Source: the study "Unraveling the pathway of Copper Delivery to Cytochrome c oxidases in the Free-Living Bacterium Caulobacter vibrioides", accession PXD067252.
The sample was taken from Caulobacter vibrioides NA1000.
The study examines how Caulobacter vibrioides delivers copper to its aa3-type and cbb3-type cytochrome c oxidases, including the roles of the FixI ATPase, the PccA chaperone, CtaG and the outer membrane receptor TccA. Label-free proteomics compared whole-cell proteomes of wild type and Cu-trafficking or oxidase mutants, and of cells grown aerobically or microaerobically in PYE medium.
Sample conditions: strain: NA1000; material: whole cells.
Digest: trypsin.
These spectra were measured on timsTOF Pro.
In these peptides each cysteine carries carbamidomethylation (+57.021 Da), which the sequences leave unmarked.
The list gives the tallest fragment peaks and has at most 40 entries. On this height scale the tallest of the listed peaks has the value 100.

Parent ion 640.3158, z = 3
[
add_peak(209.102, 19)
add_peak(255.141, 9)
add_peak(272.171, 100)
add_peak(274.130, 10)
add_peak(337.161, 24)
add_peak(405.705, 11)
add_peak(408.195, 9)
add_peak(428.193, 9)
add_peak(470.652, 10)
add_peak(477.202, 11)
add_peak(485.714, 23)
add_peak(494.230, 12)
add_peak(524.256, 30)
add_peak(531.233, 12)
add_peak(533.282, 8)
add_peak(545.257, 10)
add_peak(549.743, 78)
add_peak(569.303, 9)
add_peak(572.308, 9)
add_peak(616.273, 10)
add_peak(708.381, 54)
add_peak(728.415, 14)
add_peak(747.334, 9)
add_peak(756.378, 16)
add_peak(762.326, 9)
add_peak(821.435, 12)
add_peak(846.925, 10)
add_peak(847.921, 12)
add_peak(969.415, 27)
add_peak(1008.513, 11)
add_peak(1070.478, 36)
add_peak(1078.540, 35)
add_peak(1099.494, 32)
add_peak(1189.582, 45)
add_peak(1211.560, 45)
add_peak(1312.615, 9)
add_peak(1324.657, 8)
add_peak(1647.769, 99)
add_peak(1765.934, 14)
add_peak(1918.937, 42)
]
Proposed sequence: AHQAHYFDQLLAHDPR
Certainty: very high, 99%
PTMs: none; Elemental formula: C86H123N27O24; Precursor mass error: +1.1 ppm; Taxon: Caulobacter vibrioides; Observed mass: 1917.926 Da
Peak identities: 272.171 (y2) | 524.256 (y4) | 708.381 (y6) | 756.378 (y12^2+) | 209.102 (b2) | 337.161 (b3) | 408.195 (b4) | 545.257 (b5) | 428.193 (b7^2+) | 485.714 (b8^2+) | 549.743 (b9^2+) | 1211.560 (b10) | 1324.657 (b11) | 1647.769 (b14) | 255.141 (y2-17) | 846.925 (y14-18^2+) | 477.202 (b8-17^2+) | 1918.937 (parent)